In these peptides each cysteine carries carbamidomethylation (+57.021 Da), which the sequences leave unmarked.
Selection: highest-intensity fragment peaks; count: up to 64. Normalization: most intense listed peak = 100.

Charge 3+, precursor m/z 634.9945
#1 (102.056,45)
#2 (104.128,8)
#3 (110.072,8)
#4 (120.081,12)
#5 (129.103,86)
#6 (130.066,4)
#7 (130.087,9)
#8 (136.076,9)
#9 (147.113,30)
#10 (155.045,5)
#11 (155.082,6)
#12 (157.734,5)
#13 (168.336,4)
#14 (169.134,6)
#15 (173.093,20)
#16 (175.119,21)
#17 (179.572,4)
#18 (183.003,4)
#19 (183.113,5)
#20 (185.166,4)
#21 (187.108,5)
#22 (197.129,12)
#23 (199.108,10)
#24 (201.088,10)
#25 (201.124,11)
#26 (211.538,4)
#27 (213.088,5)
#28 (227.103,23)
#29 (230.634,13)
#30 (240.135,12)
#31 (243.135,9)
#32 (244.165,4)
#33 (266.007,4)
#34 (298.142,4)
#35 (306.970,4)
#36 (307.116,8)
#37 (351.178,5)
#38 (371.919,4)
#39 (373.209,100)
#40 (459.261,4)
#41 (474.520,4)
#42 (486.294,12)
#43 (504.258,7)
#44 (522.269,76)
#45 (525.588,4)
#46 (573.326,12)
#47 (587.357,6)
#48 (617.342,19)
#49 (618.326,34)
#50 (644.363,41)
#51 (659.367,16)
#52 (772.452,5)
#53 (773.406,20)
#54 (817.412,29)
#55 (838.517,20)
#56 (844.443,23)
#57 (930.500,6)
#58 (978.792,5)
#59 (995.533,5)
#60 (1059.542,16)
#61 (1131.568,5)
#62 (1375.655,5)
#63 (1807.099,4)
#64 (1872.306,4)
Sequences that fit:
1. KPYVVN(+0.98)DLEAEASLPEK	98%
Mods: deamidation on N6 | Elemental formula: C85H135N19O30 | Precursor mass error: -0.3 ppm | Bond coverage: 10 of 16 | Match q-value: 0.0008 | From protein: Nucleolar protein 16 (Nop16, Q9CPT5) | Residues: 90-106 | Protein's organism: Mus musculus
Identified fragments: immonium E 102.06, y1-H2O 129.10, y1-NH3 130.09, immonium Y 136.08, y1 147.11, y3²⁺ 187.11, y3 373.21, int(PYVV) 459.26, y4 486.29, y5 573.33, b5 587.36, y6 644.36, y7 773.41, b7 817.41, y8 844.44, b8 930.50, b9 1059.54

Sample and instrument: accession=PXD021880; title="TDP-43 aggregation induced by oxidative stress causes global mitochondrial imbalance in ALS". Organism: Mus musculus. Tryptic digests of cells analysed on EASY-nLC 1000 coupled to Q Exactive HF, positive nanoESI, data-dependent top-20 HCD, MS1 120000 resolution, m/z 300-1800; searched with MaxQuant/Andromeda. Protein digestion was performed with trypsin. Mass spectrometer: Q Exactive HF. These are deconvoluted peaks, so an ion of higher charge, the precursor included, can appear at its 1+ m/z.